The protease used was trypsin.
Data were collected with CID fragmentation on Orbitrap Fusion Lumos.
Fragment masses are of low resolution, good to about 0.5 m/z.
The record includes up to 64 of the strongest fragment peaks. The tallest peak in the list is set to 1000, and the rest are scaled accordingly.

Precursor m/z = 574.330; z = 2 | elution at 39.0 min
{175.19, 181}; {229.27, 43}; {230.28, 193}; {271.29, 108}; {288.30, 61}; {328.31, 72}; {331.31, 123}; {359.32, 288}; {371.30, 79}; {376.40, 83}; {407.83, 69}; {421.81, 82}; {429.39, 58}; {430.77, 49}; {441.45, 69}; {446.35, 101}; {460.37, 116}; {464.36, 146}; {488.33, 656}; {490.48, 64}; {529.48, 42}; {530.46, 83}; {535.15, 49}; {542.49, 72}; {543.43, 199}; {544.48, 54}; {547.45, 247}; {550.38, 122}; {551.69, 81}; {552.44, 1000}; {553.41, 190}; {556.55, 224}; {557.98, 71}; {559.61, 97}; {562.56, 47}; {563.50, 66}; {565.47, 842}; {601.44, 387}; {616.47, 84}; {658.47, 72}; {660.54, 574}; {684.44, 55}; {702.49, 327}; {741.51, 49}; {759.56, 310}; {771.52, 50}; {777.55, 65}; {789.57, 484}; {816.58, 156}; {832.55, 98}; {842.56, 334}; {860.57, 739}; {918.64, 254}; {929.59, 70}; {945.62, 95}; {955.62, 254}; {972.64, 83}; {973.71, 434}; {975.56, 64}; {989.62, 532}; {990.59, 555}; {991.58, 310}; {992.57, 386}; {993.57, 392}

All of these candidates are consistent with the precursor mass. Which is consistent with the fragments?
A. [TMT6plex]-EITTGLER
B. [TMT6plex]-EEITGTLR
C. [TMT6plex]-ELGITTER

Option B: [TMT6plex]-EEITGTLR. How many b and y ions match? 5 for A, 13 for B and 5 for C.

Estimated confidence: 99%
Annotated peaks: y1 = 175.19 | y2-NH3 = 271.29 | y2 = 288.30 | a1 = 331.31 | b1 = 359.32 | y3-H2O = 371.30 | y4-NH3 = 429.39 | y4 = 446.35 | a2 = 460.37 | b2 = 488.33 | y5-H2O = 529.48 | y5-NH3 = 530.46 | y5 = 547.45 | parent-H2O 2+ = 565.47 | b3 = 601.44 | y6 = 660.54 | b4-H2O = 684.44 | b4 = 702.49 | b5-H2O = 741.51 | b5 = 759.56 | y7-H2O = 771.52 | y7 = 789.57 | a6 = 832.55 | b6-H2O = 842.56 | b6 = 860.57 | a7 = 945.62 | b7-H2O = 955.62 | b7 = 973.71